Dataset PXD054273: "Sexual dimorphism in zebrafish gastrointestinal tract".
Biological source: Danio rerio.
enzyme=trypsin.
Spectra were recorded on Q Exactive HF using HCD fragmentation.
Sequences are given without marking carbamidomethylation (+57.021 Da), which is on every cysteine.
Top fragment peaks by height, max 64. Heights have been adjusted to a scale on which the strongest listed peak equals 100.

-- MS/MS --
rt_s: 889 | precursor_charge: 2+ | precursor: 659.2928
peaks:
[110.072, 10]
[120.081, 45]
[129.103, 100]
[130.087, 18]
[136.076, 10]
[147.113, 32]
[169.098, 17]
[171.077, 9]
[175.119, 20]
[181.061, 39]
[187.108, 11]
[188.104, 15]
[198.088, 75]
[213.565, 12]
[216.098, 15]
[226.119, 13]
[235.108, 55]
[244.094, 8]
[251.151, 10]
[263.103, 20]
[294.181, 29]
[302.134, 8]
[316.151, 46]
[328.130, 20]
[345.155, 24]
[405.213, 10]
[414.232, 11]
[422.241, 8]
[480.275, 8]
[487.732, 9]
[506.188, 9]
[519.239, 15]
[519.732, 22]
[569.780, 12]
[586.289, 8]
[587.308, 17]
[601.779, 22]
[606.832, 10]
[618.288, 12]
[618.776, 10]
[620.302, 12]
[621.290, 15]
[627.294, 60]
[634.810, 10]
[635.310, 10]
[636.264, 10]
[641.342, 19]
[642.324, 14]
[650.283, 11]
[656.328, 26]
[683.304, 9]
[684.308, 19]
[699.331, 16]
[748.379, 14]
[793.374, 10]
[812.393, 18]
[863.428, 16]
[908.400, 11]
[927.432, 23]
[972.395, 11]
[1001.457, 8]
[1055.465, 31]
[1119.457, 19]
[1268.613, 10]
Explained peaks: y1 +K at 147.11; y2 +F at 294.18; y3 +Q at 422.24; y5 +M(+15.99)D at 684.31; y6 +K at 812.39; y7 +D at 927.43; y9 2+ +FQ at 601.78; b2 +DF at 263.10; b4 +QD at 506.19; y1-H2O at 129.10; y1-NH3 at 130.09; y3-NH3 at 405.21; y5-CH4SO at 620.30; y7-CH4SO at 863.43; y8-H2O 2+ at 519.24; y8-NH3 2+ at 519.73; y9-CH4SO 2+ at 569.78; a2 at 235.11; p-CH4SO 2+ at 627.29; p-H2O 2+ at 650.28; Imm-F at 120.08
Call: DFQDKM(+15.99)DQFK
Reliability: near certain, 99%
Formula: C57H84N14O20S
Precursor error: +0.3 ppm
Intensity explained: 45%
Backbone bonds with an ion: 8 of 9
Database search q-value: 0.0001
From protein: Protein disulfide-isomerase (p4hb, A0A0R4IPV5)
Species: Danio rerio
Order not fixed by the main ion series: M6-D7